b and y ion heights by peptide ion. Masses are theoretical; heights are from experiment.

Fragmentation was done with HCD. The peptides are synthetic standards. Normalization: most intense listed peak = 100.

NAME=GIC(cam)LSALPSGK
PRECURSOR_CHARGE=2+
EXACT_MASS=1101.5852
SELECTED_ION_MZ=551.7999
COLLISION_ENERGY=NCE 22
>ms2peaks
171.11 / 10 <b2>
204.13 / 2 <y2>
291.17 / 2 <y3>
331.14 / 47 <b3>
388.22 / 45 <y4>
444.23 / 11 <b4>
466.75 / 100 <y9++>
501.30 / 13 <y5>
523.29 / 1 <y10++>
531.26 / 7 <b5>
572.34 / 21 <y6>
602.30 / 8 <b6>
659.37 / 67 <y7>
715.38 / 14 <b7>
772.46 / 39 <y8>
932.49 / 37 <y9>

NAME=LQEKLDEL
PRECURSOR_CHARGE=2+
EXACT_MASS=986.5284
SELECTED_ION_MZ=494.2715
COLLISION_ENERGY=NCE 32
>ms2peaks
132.10 / 100 <y1>
242.15 / 11 <b2>
261.14 / 3 <y2>
306.69 / 2 <b5++>
371.19 / 21 <b3>
499.29 / 28 <b4>
612.37 / 30 <b5>
727.40 / 76 <b6>
856.44 / 37 <b7>

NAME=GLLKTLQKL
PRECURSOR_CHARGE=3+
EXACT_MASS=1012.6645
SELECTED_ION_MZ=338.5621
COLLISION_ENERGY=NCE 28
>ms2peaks
132.10 / 17 <y1>
171.11 / 33 <b2>
260.20 / 64 <y2>
365.74 / 51 <y6++>
388.26 / 28 <y3>
412.29 / 3 <b4>
422.29 / 49 <y7++>
501.34 / 19 <y4>
513.34 / 7 <b5>
602.39 / 100 <y5>
730.48 / 36 <y6>

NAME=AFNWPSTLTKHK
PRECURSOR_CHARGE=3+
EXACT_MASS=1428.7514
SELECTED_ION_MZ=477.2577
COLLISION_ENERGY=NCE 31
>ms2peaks
147.11 / 8 <y1>
219.11 / 29 <b2>
284.17 / 15 <y2>
313.70 / 1 <y5++>
333.16 / 12 <b3>
364.23 / 2 <y6++>
407.74 / 4 <y7++>
412.27 / 4 <y3>
456.27 / 66 <y8++>
513.31 / 12 <y4>
519.24 / 2 <b4>
549.31 / 25 <y9++>
606.33 / 17 <y10++>
626.40 / 6 <y5>
679.86 / 3 <y11++>
727.45 / 11 <y6>
814.48 / 19 <y7>
911.53 / 100 <y8>

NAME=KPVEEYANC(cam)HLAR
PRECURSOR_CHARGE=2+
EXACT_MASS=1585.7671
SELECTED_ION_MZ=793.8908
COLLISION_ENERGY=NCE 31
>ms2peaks
175.12 / 47 <y1>
226.15 / 24 <b2>
246.16 / 20 <y2>
325.22 / 33 <b3>
359.24 / 11 <y3>
454.27 / 13 <b4>
496.30 / 14 <y4>
583.31 / 13 <b5>
631.78 / 9 <y10++>
656.33 / 17 <y5>
681.32 / 11 <y11++>
729.84 / 100 <y12++>
770.37 / 31 <y6>
841.41 / 56 <y7>
1004.47 / 50 <y8>
1133.52 / 50 <y9>
1262.56 / 89 <y10>
1361.63 / 43 <y11>
1458.68 / 55 <y12>

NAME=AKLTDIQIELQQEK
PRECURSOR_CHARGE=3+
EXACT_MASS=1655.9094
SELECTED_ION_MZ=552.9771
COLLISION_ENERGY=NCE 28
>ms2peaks
147.11 / 7 <y1>
200.14 / 10 <b2>
265.15 / 2 <b5++>
266.64 / 2 <y4++>
276.16 / 7 <y2>
313.22 / 4 <b3>
321.69 / 6 <b6++>
323.18 / 7 <y5++>
385.72 / 21 <b7++>
404.21 / 17 <y3>
414.27 / 6 <b4>
442.27 / 5 <b8++>
444.25 / 9 <y7++>
506.79 / 4 <b9++>
508.27 / 3 <y8++>
529.30 / 48 <b5>
532.27 / 31 <y4>
622.33 / 1 <y10++>
627.36 / 2 <b11++>
642.38 / 45 <b6>
645.36 / 79 <y5>
729.40 / 3 <y12++>
770.44 / 67 <b7>
774.40 / 100 <y6>
883.52 / 15 <b8>
887.48 / 74 <y7>
1012.57 / 10 <b9>
1015.54 / 4 <y8>

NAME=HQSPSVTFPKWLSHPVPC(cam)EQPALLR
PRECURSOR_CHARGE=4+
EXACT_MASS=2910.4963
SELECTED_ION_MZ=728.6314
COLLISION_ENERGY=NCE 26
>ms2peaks
175.12 / 5 <y1>
266.12 / 24 <b2>
353.16 / 7 <b3>
369.18 / 2 <b7++>
542.28 / 100 <y9++>
544.95 / 19 <b14+++>
569.38 / 14 <y5>
577.30 / 5 <b15+++>
601.65 / 29 <y15+++>
610.32 / 64 <b16+++>
636.31 / 5 <b6>
640.34 / 7 <y11++>
676.70 / 5 <y17+++>
697.44 / 5 <y6>
737.36 / 7 <b7>
748.39 / 2 <b13++>
781.72 / 2 <b20+++>
808.93 / 5 <y14++>
816.92 / 33 <b14++>
826.48 / 7 <y7>
853.79 / 5 <y22+++>
882.80 / 12 <y23+++>
884.43 / 12 <b8>
901.97 / 10 <y15++>
914.98 / 33 <b16++>
925.49 / 5 <y24+++>
986.51 / 5 <y8>
1014.55 / 12 <y17++>
1083.56 / 100 <y9>
1088.08 / 2 <y18++>
1138.60 / 5 <y19++>
1279.68 / 5 <y11>

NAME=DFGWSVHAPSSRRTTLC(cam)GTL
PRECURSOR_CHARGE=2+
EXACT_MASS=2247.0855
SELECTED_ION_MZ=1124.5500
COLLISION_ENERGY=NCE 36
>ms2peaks
263.10 / 5 <b2>
320.12 / 10 <b3>
450.20 / 3 <y4>
506.20 / 7 <b4>
593.24 / 8 <b5>
674.85 / 2 <y12++>
692.30 / 4 <b6>
710.37 / 6 <y13++>
742.36 / 4 <b13++>
778.90 / 13 <y14++>
828.44 / 8 <y15++>
829.36 / 24 <b7>
843.41 / 3 <b15++>
871.95 / 7 <y16++>
900.40 / 18 <b8>
921.48 / 4 <y8>
993.50 / 4 <y18++>
1008.48 / 3 <b18++>
1059.00 / 14 <b19++>
1067.04 / 100 <y19++>
1348.70 / 4 <y12>

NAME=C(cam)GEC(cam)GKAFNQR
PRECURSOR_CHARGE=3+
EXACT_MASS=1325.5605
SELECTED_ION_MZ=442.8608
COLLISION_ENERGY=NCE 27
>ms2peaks
175.12 / 16 <y1>
218.06 / 11 <b2>
282.65 / 2 <y4++>
303.18 / 10 <y2>
347.10 / 18 <b3>
382.15 / 2 <b7++>
382.21 / 5 <y6++>
410.72 / 37 <y7++>
417.22 / 32 <y3>
490.74 / 93 <y8++>
555.26 / 41 <y9++>
564.29 / 49 <y4>
583.77 / 100 <y10++>
635.33 / 52 <y5>
820.44 / 9 <y7>